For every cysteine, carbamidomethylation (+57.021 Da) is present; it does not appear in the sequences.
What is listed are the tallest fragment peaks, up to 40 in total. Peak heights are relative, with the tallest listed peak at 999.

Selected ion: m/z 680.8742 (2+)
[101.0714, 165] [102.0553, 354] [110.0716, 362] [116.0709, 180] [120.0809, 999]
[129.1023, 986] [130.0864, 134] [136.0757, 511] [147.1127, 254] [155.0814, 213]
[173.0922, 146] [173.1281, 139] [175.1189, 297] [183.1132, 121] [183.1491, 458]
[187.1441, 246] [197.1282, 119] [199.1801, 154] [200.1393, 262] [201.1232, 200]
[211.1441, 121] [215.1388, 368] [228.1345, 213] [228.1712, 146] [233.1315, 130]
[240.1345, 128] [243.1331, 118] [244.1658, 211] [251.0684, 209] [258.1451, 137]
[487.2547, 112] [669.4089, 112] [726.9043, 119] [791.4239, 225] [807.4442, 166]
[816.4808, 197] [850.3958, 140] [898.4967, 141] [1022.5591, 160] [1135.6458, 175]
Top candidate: NLAM(+15.99)VFGPNILR, moderate
Ions assigned:
- imm. F, 120.0809
- y1+, 175.1189
- a2+, 200.1393
- b2+, 228.1345
- y6+, 669.4089
- y7+, 816.4808
- y8-NH3+, 898.4967

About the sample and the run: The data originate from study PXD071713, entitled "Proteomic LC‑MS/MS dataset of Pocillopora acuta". Organism(s): Pocillopora acuta. Sample conditions: material: whole larvae (pool of 10); time: planula larva. Peptides were produced with trypsin as the protease. Acquired on Q Exactive HF with HCD.